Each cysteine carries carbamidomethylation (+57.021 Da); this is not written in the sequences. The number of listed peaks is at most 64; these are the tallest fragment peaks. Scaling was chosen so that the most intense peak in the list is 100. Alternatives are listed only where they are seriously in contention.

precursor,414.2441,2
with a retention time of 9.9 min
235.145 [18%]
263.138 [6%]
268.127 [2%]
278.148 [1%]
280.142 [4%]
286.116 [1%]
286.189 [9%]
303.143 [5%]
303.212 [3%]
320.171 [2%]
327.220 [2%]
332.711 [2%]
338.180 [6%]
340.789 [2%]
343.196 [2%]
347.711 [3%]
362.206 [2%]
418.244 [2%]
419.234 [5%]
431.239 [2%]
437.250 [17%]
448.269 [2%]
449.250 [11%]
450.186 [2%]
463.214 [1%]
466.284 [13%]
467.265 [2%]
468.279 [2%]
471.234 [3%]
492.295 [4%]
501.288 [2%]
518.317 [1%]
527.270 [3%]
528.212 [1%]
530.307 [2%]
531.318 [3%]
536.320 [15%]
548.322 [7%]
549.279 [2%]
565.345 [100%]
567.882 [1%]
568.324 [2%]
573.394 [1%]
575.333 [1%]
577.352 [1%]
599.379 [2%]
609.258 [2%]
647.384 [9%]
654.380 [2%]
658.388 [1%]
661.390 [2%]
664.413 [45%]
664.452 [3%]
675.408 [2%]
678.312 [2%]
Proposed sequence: YVAHIPK (low)
Observed mass: 826.474 Da
Fragment matches:
| m/z | ion |
|---|---|
| 235.145 | a2 |
| 263.138 | b2 |
| 332.711 | y6^2 |
| 471.234 | b4 |
| 548.322 | y5-17 |
| 565.345 | y5 |
| 647.384 | y6-17 |
| 664.413 | y6 |

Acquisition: Sample species: Flavobacterium johnsoniae. Experimental condition: medium: CYE medium. The protease here was trypsin. The measurements were made on timsTOF Pro.